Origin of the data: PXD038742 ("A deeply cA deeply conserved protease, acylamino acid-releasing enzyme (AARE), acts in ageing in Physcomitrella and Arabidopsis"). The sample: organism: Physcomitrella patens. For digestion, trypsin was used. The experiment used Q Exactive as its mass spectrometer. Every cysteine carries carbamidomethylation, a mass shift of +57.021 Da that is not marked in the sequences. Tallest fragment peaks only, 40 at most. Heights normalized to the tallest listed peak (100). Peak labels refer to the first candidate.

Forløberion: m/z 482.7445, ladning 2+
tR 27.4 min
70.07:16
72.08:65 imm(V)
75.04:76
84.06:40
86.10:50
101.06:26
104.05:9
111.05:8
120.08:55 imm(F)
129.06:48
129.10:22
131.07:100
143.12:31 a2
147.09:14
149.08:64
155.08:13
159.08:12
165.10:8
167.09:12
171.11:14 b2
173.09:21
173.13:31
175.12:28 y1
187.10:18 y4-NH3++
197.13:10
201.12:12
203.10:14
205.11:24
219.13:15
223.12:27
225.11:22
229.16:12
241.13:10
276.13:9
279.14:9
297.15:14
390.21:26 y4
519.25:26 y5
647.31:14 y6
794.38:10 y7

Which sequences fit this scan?
VAFQEAGSR
Chance of being right: 99%
Could also be: nothing close

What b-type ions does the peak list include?
b2.

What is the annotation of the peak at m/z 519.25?
Ion y5 is the peak at m/z 519.25: the last 5 residues (EAGSR), charge 1+.

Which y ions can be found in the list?
y1, y4, y5, y6 and y7.